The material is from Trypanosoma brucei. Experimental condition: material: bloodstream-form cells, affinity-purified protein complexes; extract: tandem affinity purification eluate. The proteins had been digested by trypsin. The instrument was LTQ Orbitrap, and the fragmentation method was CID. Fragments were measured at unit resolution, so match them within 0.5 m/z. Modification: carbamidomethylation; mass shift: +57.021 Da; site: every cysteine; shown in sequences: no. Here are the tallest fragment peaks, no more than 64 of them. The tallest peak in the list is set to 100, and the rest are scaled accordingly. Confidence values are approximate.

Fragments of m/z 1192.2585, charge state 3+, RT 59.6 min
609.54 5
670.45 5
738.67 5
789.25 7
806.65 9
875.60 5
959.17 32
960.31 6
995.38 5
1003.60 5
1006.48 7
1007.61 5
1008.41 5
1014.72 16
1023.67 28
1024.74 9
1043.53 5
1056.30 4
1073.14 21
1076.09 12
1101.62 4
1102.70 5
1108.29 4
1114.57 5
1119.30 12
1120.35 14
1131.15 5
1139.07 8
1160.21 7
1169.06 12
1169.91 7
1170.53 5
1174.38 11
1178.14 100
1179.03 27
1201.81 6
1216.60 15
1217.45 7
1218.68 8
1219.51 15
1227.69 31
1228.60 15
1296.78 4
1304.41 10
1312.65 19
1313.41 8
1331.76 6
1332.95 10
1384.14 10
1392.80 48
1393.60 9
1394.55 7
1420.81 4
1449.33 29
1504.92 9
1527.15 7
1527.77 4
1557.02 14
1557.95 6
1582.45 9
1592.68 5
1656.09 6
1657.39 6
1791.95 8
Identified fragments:
y6: 806.65
y10: 1216.60
y11: 1331.76
y16(2+): 959.17
y17(2+): 1023.67
y18(2+): 1073.14
y20(2+): 1178.14
y21(2+): 1227.69
y23(2+): 1312.65
y23(3+): 875.60
y24(2+): 1392.80
y25(2+): 1449.33
y27(2+): 1557.02
y28(3+): 1076.09
b9: 1006.48
b11: 1218.68
b14: 1527.77
y17-18(2+): 1014.72
y20-18(2+): 1169.06
b10-18: 1101.62
b10-17: 1102.70
b11-17: 1201.81
b19-18(2+): 1056.30
b9+i: 1007.61
y10+i: 1217.45
First choice: YAILSQLCGLVPIVEPEVM(ox)IDGTHDIETCQR with an M+2 precursor [90%]
Modifications: oxidation on M19
Elemental formula: C154H250N40O51S3
Calculated mass: 3571.7361 Da
Bonds covered: 14 of 30
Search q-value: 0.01
Taxon: Trypanosoma brucei